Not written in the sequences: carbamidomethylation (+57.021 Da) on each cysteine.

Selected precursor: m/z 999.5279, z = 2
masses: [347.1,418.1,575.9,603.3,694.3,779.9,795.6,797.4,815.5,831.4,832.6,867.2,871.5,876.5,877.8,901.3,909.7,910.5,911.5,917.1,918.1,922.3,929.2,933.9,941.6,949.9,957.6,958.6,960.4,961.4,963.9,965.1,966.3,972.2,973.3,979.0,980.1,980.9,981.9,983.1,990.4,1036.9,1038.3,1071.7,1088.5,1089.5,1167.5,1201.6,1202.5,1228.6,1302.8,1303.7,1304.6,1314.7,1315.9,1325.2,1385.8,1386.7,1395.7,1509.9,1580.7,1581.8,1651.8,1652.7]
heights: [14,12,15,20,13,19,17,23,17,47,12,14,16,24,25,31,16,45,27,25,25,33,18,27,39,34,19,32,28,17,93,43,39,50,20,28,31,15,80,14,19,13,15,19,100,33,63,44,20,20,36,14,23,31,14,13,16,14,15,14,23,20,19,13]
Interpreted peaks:
| m/z | ion |
|---|---|
| 347.1 | y3 +TAR |
| 418.1 | y4 +A |
| 603.3 | y6 +NA |
| 831.4 | y8 +DL |
| 960.4 | y9 +E |
| 1088.5 | y10 +Q |
| 1201.6 | y11 +L |
| 1314.7 | y12 +L |
| 1385.8 | y13 +A |
| 949.9 | y18++ |
| 797.4 | b8 |
| 910.5 | b9 +L |
| 1167.5 | b11 +QE |
| 1395.7 | b13 +DL |
| 1580.7 | b15 +NA |
| 1651.8 | b16 +A |
| 990.4 | parent-H2O++ |
| 832.6 | y8 13C |
| 911.5 | b9 13C |
| 961.4 | y9 13C |
| 1089.5 | y10 13C |
| 1202.5 | y11 13C |
| 1315.9 | y12 13C |
| 1386.7 | y13 13C |
| 1581.8 | b15 13C |
| 1652.7 | b16 13C |
Peptide: VVDGEIALLQEDLNAATAR (99%)
Molecular formula: C85H144N24O31 | Precursor error: -0.8 ppm | Cleavages seen: 10 of 18 | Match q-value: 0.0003 | Neutral mass: 1997.041 Da | Order not fixed by the main ion series: V2-I6, D12-L13, N14-A15, T17-R19

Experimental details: The digesting enzyme was trypsin. Peptide fragmentation: CID. Fragment tolerance: 0.5 m/z.